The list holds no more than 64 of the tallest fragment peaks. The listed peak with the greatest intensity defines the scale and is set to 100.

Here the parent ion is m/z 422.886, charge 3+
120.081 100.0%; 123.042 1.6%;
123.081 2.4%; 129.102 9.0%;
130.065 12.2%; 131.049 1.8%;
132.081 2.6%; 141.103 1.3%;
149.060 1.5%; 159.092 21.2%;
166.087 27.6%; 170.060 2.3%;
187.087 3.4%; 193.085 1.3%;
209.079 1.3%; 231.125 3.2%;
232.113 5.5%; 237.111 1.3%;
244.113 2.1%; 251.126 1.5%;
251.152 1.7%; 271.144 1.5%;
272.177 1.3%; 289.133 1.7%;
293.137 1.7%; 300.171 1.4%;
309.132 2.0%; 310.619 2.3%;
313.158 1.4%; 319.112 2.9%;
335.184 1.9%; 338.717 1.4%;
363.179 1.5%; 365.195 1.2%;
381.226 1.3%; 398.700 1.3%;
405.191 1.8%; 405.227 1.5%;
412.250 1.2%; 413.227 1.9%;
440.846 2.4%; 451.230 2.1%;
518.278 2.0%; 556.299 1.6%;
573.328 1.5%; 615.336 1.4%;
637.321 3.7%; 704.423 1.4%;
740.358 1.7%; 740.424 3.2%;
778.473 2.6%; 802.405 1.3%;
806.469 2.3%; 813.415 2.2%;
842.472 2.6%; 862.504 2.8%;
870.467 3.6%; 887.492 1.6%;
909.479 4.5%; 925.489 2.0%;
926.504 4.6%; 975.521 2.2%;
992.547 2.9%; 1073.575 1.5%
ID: KNM[Oxidation]KHLWFF
Estimated confidence: probable
Other possibilities: none close
Theoretical neutral mass: 1265.6379 Da
Share of listed intensity explained: 56%
Backbone bonds with an ion: 3 of 8
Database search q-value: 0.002
From protein: Immunoglobulin heavy variable 4-34 (IGHV4-34, P06331)
Location: 6-14
Organism: Homo sapiens
Assignments: 120.081 imm(F) | 159.092 imm(W) | 166.087 y(1) | 251.126 b(4)-NH3²⁺ | 251.152 int(HL) | 272.177 int(LW-CO) | 300.171 int(LW) | 313.158 y(2) | 518.278 b(4) | 637.321 b(5)-H2O | 704.423 b(6)-CH4SO

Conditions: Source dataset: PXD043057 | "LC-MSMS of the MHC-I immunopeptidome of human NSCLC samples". Organism of origin: Homo sapiens. The sample: material: lung tumor tissue; clinical group: non-small cell lung carcinoma; extract: MHC class I immunoprecipitation (W6/32), eluted peptides. Note that the peptides were measured with no protease digestion. The mass spectrometer was orbitrap.